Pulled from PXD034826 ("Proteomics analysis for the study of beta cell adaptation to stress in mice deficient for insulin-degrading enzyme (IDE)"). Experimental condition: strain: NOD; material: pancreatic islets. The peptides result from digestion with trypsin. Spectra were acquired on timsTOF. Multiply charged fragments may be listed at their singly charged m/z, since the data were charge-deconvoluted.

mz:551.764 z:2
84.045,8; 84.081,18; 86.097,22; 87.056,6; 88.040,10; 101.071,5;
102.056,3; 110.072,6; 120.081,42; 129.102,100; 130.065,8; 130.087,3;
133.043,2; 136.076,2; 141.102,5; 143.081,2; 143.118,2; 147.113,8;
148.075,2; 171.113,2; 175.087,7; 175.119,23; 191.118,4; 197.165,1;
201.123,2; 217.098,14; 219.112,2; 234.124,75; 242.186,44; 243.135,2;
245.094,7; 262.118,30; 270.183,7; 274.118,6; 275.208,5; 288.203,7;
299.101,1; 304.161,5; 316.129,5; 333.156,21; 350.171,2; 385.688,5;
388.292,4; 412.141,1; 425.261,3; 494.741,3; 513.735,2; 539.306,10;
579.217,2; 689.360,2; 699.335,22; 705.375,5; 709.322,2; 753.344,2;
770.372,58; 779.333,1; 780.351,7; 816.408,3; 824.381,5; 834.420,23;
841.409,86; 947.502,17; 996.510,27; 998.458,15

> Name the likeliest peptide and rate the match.
NFAAC[Carbamidomethyl]NHLR
Estimated confidence: 99%

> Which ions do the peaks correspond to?
175.119 → y1 +R
288.203 → y2 +L
425.261 → y3 +H
539.306 → y4 +N
699.335 → y5 +C[Carbamidomethyl]
350.171 → y5++
770.372 → y6 +A
385.688 → y6++
841.409 → y7 +A
494.741 → y8++ +F
262.118 → b2 +NF
333.156 → b3 +A
753.344 → y6-NH3
824.381 → y7-NH3
245.094 → b2-NH3
316.129 → b3-NH3
87.056 → a1
234.124 → a2
143.081 → internal-AA
191.118 → internal-FA-CO
219.112 → internal-FA
412.141 → internal-C[Carbamidomethyl]NH
86.097 → imm L/I
110.072 → imm H
120.081 → imm F
133.043 → imm C(cam)

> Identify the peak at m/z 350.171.
m/z 350.171 is y5++: the last 5 residues (CNHLR), charge 2+.

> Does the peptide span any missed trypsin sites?
No missed sites.

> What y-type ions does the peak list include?
y1, y2, y3, y4, y5, y6, y7 and y8.

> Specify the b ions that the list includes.
b2 and b3.